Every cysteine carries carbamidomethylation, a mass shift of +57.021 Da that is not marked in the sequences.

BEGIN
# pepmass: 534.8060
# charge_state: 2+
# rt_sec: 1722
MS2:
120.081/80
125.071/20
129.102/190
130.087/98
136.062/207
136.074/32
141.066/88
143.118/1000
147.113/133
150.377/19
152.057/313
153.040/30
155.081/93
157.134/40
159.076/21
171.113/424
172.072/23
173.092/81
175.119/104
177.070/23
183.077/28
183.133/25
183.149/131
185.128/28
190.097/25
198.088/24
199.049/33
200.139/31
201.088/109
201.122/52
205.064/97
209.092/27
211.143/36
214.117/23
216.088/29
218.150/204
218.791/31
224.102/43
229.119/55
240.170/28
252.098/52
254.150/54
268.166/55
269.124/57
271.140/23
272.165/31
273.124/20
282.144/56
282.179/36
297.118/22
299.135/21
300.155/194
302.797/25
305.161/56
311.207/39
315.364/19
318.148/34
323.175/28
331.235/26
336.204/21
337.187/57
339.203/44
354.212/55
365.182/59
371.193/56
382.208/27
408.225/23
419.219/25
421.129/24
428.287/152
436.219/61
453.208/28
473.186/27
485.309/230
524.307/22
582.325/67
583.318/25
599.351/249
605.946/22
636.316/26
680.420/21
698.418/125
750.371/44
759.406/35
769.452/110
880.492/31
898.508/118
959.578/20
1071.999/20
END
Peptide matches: {"AVEAVNGPIAK": "confident, 99%"}
PTMs: none
Formula: C47H81N13O15
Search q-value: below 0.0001
Protein: Enolase (eno, B4EUF7)
Organism: Proteus mirabilis
Neutral mass: 1067.597 Da
Matched peaks:
147.113  y1
218.150  y2
331.235  y3
428.287  y4
485.309  y5
599.351  y6
698.418  y7
769.452  y8
898.508  y9
171.113  b2
300.155  b3
371.193  b4
129.102  y1-H2O
130.087  y1-NH3
200.139  y2-H2O
201.122  y2-NH3
582.325  y6-NH3
880.492  y9-H2O
282.144  b3-H2O
143.118  a2
155.081  internal GP
157.134  internal IA-CO
172.072  internal NG
173.092  internal EA-CO
183.077  internal EA-H2O
183.149  internal PI-CO
185.128  internal IA
201.088  internal EA
211.143  internal PI
214.117  internal VN
229.119  internal VE
268.166  internal GPI
269.124  internal NGP
271.140  internal VNG
282.179  internal PIA
339.203  internal GPIA
382.208  internal NGPI

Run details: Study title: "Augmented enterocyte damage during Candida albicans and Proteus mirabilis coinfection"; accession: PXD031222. The study's record names Candida albicans and Proteus mirabilis HI4320. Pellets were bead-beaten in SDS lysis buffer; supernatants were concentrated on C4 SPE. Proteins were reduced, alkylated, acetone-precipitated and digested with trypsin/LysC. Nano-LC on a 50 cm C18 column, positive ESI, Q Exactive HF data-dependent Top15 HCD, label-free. Recorded for this sample: strain: HI4320; medium: KBM cell culture medium; treatment: none (unconditioned medium); time: 5 h. Cleavage enzyme: trypsin. The mass spectrometer was Q Exactive HF.